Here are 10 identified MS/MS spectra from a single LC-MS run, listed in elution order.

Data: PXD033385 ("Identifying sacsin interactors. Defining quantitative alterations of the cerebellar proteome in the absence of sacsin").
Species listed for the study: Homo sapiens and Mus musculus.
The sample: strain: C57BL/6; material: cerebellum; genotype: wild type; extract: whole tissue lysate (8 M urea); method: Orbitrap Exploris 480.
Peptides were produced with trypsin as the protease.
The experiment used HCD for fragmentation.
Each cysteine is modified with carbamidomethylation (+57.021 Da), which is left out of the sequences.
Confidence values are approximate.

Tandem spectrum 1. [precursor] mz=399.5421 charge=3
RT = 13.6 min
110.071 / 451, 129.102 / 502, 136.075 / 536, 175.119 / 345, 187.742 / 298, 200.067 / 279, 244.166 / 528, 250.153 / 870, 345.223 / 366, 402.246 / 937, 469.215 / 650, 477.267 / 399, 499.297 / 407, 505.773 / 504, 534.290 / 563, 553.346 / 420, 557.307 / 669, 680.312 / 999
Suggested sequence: EGGSRPGGPGGIR
Conf.: 99%
Modified residues: none | Mass error: -1.1 ppm
Explained peaks: 175.12 y_1, 250.15 y_5++, 345.22 y_3, 402.25 y_4, 469.22 b_5-H2O, 477.27 y_10++, 499.30 y_5, 505.77 y_11++, 534.29 y_12++, 680.31 b_8-H2O

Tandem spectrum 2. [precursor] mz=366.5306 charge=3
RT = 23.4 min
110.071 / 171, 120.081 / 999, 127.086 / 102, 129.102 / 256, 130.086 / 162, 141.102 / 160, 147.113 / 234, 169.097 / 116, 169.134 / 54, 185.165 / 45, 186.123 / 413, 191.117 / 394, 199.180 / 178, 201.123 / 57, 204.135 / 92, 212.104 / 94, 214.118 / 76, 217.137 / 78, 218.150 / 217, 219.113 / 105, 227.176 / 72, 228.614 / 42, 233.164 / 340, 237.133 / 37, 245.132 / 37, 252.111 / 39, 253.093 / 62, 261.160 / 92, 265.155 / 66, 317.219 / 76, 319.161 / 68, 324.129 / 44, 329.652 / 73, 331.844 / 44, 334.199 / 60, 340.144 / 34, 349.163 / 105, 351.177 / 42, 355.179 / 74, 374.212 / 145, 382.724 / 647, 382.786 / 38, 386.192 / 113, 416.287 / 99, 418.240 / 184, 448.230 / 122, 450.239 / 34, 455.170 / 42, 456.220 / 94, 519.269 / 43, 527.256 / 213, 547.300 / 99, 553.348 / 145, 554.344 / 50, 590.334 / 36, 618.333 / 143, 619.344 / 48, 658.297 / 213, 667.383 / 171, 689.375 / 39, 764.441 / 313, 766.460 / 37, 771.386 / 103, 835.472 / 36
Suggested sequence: NVILMAHDGK
Conf.: 99%
Modified residues: none | Mass error: +0.1 ppm
Explained peaks: 110.07 imm H, 129.10 y_1-H2O, 130.09 y_1-NH3, 147.11 y_1, 186.12 a_2, 204.14 y_2, 214.12 b_2, 228.61 y_4++, 319.16 y_3, 324.13 internal-AHD, 329.65 y_6++, 340.14 internal-MAH, 386.19 y_7++, 455.17 internal-MAHD, 456.22 y_4, 527.26 y_5, 658.30 y_6, 771.39 y_7
Likely co-fragmented peptide: IFAPNHVVAK (3+), giving 218.15 y_2, 261.16 b_2, 317.22 y_3, 416.29 y_4, 553.35 y_5, 667.38 y_6, 764.44 y_7, 835.47 y_8

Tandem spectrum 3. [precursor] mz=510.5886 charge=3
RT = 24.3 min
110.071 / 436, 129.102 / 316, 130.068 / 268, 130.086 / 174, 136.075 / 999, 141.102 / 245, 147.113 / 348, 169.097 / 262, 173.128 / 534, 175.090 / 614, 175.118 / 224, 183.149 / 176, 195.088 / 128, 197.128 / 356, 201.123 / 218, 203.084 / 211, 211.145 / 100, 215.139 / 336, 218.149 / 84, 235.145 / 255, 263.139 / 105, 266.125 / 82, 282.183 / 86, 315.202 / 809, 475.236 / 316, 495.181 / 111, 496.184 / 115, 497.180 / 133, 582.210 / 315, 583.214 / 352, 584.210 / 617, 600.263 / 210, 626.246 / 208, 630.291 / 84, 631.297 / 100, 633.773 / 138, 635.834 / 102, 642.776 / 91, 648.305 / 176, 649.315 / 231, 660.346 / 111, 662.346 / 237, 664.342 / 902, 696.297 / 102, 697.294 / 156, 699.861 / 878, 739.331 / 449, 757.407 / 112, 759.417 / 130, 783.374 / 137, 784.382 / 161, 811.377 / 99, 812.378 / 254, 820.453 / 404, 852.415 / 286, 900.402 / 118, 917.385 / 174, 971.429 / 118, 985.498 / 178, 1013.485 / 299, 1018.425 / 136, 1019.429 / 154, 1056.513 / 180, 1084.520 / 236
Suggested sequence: MAGGPTRMEGNLPAK
Conf.: 90%
Modified residues: none | Mass error: -3.3 ppm
Explained peaks: 129.10 y_1-H2O, 130.09 y_1-NH3, 147.11 y_1, 175.09 a_2, 201.12 y_2-NH3, 203.08 b_2, 218.15 y_2, 282.18 internal-LPA, 315.20 y_3, 635.83 y_12++, 664.34 y_13++, 699.86 y_14++

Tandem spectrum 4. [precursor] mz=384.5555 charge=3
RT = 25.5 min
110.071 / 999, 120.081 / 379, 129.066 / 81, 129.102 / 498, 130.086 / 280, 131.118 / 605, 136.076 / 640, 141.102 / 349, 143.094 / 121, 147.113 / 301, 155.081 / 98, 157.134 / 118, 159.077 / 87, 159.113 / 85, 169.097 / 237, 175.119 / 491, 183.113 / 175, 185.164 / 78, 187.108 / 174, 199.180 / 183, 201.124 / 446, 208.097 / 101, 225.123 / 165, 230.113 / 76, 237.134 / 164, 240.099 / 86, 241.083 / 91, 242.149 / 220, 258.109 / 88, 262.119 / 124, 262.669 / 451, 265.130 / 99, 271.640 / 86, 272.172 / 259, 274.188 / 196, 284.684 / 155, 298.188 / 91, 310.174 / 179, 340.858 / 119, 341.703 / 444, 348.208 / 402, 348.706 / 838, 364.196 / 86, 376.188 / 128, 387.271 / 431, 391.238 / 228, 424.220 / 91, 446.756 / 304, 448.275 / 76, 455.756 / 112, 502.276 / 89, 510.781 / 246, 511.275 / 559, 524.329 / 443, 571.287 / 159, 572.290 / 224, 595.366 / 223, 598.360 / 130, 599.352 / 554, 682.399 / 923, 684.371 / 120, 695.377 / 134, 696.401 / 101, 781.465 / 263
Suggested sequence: LQEVSAHLVR
Conf.: 99%
Modified residues: none | Mass error: -1.0 ppm
Explained peaks: 110.07 imm H, 159.08 internal-SA, 159.11 internal-VS-CO, 169.10 internal-VS-H2O, 175.12 y_1, 187.11 internal-VS, 225.12 b_2-NH3, 230.11 internal-QE-CO, 240.10 internal-QE-H2O, 242.15 b_2, 258.11 internal-QE, 262.67 y_4++, 274.19 y_2, 298.19 y_5++, 341.70 y_6++, 387.27 y_3, 391.24 y_7++, 446.76 y_8-H2O++, 455.76 y_8++, 510.78 y_9-H2O++, 511.28 y_9-NH3++, 524.33 y_4, 595.37 y_5, 682.40 y_6, 781.47 y_7

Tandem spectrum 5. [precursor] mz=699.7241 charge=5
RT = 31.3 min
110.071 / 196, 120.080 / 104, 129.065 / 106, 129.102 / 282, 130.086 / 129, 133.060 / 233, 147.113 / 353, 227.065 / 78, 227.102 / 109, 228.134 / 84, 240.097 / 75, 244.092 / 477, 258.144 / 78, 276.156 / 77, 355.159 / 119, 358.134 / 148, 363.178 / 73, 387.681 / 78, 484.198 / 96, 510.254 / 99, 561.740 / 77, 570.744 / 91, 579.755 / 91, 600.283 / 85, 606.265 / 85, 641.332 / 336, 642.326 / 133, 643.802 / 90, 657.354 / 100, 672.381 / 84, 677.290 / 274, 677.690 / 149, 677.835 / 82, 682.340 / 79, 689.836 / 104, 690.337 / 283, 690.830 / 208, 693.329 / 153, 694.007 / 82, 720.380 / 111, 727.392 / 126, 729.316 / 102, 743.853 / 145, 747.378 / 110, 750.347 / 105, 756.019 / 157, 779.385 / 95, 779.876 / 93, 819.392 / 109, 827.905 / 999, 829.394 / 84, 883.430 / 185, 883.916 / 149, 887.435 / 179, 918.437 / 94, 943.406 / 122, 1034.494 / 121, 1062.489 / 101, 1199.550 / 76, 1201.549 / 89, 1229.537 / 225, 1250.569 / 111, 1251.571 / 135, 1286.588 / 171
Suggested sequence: EQRGEEVDQSAPEQEQPATVSHEEEQASTIR
Conf.: 90%
Modified residues: none | Mass error: +0.3 ppm
Explained peaks: 110.07 imm H, 240.10 b_2-H2O, 355.16 internal-PEQ, 570.74 b_10-H2O++, 579.76 b_10++, 600.28 b_5, 606.27 b_11-H2O++, 643.80 y_11++, 693.33 y_12++, 729.32 b_6, 743.85 y_13++, 756.02 y_20+++, 779.39 y_14++, 819.39 y_15-NH3++, 827.91 y_15++, 883.43 y_16-NH3++, 943.41 b_8, 1062.49 y_9, 1199.55 y_10, 1229.54 b_11, 1286.59 y_11

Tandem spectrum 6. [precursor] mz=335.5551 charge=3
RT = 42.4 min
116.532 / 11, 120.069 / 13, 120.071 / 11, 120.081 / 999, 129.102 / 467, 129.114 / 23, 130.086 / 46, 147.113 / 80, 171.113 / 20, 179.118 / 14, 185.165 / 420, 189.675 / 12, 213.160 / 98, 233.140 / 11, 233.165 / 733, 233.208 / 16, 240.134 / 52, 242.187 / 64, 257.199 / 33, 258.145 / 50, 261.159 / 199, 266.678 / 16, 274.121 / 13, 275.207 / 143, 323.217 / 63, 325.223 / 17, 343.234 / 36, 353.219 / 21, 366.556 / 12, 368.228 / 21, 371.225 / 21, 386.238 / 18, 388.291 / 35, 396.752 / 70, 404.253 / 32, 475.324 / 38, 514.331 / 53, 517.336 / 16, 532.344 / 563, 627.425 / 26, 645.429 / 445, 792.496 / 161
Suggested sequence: VLFLGSLKK
Conf.: 99%
Modified residues: none | Mass error: +0.5 ppm
Explained peaks: 120.08 imm F, 129.10 y_1-H2O, 130.09 y_1-NH3, 147.11 y_1, 171.11 internal-LG, 185.17 a_2, 213.16 b_2, 233.17 internal-LF-CO, 240.13 internal-LGS-H2O, 242.19 internal-LK, 257.20 y_2-H2O, 258.15 internal-LGS, 261.16 internal-LF, 266.68 y_5++, 275.21 y_2, 323.22 y_6++, 371.23 internal-LGSL, 386.24 internal-GSLK, 388.29 y_3, 396.75 y_7++, 475.32 y_4, 514.33 y_5-H2O, 532.34 y_5, 645.43 y_6, 792.50 y_7

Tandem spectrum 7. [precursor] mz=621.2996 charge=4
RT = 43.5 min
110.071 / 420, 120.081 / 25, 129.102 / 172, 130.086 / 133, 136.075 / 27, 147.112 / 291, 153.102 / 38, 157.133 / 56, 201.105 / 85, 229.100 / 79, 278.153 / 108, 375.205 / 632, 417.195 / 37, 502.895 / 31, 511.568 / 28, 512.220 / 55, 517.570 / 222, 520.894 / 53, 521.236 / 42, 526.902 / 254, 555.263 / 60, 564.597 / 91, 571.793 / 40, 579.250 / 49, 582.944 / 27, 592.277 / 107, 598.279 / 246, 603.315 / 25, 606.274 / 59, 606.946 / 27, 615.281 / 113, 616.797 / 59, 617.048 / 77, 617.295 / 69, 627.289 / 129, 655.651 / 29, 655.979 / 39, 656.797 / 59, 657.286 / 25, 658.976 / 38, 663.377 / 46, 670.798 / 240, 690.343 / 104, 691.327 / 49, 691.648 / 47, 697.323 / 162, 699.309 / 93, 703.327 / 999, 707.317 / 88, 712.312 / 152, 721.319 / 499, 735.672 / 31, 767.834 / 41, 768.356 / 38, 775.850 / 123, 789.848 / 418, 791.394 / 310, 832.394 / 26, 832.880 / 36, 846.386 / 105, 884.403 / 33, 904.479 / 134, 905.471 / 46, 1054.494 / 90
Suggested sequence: SYRGDREAFEETHLTSLDPMK
Conf.: 90%
Modified residues: none | Mass error: +4.0 ppm
Explained peaks: 110.07 imm H, 120.08 imm F, 129.10 y_1-H2O, 130.09 y_1-NH3, 136.08 imm Y, 147.11 y_1, 201.11 internal-PM-CO, 229.10 internal-PM, 278.15 y_2, 375.21 y_3, 417.20 internal-TSLD, 526.90 b_13+++, 564.60 b_14+++, 571.79 y_10++, 579.25 b_5, 598.28 b_15+++, 603.32 y_5, 606.27 b_10++, 616.80 prec-H2O++++, 617.05 prec-H2O++++ isotope, 617.30 prec-H2O++++ 2nd isotope, 627.29 b_16+++, 670.80 b_11++, 690.34 y_6, 703.33 b_18+++, 712.31 b_12-H2O++, 721.32 b_12++, 735.67 b_19+++, 789.85 b_13++, 791.39 y_7, 846.39 b_14++, 904.48 y_8, 1054.49 b_18++

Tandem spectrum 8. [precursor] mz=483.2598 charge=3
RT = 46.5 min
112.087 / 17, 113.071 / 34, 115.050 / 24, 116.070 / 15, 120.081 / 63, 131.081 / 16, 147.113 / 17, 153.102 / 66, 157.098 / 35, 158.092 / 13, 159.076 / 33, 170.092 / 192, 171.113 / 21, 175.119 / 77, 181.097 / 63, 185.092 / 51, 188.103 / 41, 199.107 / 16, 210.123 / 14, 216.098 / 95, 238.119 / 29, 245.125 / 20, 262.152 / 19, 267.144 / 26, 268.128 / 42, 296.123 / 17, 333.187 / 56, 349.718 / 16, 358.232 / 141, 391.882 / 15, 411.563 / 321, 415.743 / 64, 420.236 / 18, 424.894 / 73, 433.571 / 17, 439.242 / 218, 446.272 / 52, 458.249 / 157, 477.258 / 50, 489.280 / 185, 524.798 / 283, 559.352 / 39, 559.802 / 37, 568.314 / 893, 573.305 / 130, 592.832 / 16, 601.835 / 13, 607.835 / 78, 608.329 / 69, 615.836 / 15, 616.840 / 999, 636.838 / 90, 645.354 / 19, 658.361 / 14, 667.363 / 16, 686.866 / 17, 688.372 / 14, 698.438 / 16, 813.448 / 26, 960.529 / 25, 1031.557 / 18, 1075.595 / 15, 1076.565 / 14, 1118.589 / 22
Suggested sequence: GGTPSAFDRILASR
Conf.: 99%
Modified residues: none | Mass error: -0.2 ppm
Explained peaks: 112.09 imm R-NH3, 115.05 b_2, 120.08 imm F, 131.08 internal-GT-CO, 157.10 internal-PS-CO, 158.09 y_1-NH3, 159.08 internal-GT, 171.11 internal-TP-CO, 175.12 y_1, 181.10 internal-TP-H2O, 185.09 internal-PS, 188.10 a_3, 199.11 internal-TP, 216.10 b_3, 245.13 y_2-NH3, 262.15 y_2, 333.19 y_3, 349.72 y_6-NH3++, 358.23 y_6++, 411.56 y_11+++, 415.74 y_7++, 446.27 y_4, 477.26 prec-H2O+++, 489.28 y_8++, 524.80 y_9++, 559.35 y_5, 559.80 y_10-NH3++, 568.31 y_10++, 607.84 y_11-H2O++, 608.33 y_11-NH3++, 616.84 y_11++, 658.36 y_12-H2O++, 667.36 y_12++, 686.87 y_13-H2O++, 960.53 y_8-NH3, 1031.56 y_9-NH3, 1118.59 y_10-NH3

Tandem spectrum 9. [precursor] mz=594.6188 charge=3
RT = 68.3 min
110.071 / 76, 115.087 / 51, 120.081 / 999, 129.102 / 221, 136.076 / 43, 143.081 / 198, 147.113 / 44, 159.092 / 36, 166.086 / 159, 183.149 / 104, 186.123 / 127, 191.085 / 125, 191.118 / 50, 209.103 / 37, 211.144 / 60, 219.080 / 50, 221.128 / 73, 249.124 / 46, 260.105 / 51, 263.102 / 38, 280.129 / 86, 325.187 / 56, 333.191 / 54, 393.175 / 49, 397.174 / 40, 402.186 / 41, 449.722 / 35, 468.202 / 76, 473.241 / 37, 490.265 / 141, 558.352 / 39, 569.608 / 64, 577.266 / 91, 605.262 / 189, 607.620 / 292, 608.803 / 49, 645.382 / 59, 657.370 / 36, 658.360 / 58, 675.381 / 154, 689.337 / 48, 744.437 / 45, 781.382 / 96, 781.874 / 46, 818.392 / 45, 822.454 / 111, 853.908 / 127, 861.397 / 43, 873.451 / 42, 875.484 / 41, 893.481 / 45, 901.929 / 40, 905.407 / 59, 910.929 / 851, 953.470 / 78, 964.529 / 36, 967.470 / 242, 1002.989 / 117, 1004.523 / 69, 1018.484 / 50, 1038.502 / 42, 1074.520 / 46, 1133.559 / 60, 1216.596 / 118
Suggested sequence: SMTSELEEMVSPWKK
Conf.: 90%
Modified residues: none | Mass error: -1.7 ppm
Explained peaks: 129.10 y_1-H2O, 147.11 y_1, 159.09 imm W, 191.09 a_2, 219.08 b_2, 645.38 y_5, 744.44 y_6, 875.48 y_7, 1004.52 y_8, 1133.56 y_9
Likely co-fragmented peptide: VCHAHPTLSEAFREANLAAAFGKPINF (5+), giving 166.09 y_1, 260.11 b_2, 280.13 y_2, 468.20 b_4, 490.27 y_4, 605.26 b_5, 675.38 y_6, 822.45 y_7, 964.53 y_9

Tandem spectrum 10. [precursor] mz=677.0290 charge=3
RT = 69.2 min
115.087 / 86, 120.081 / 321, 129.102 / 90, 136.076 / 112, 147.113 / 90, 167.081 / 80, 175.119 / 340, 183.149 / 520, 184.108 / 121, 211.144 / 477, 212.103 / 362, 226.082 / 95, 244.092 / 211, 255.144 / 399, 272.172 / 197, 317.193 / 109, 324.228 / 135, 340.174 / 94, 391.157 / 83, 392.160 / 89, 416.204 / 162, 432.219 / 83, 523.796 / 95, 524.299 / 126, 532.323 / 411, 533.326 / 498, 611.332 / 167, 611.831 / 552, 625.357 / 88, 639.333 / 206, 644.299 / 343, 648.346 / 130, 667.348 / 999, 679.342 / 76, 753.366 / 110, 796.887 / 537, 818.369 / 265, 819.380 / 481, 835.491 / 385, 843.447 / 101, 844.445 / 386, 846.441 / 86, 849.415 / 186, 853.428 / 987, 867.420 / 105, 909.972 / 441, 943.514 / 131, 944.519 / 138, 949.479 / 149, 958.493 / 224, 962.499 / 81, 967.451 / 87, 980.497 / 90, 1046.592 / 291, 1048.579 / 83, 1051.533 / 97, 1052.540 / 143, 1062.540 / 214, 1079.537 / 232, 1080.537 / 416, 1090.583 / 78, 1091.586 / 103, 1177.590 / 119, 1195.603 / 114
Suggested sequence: IPILSTFLTARGDPDDAAR
Conf.: 99%
Modified residues: none | Mass error: +0.6 ppm
Explained peaks: 120.08 imm F, 175.12 y_1, 183.15 a_2, 211.14 b_2, 317.19 y_3, 324.23 b_3, 432.22 y_4, 639.33 y_18+++, 644.30 y_6, 753.37 y_14++, 796.89 y_15++, 853.43 y_16++, 909.97 y_17++, 958.49 y_18++
Likely co-fragmented peptide: TPAPSPQTSLPNPITYLTK (3+), giving 147.11 y_1, 625.36 y_5, 679.34 b_7, 835.49 y_7, 867.42 b_9, 1046.59 y_9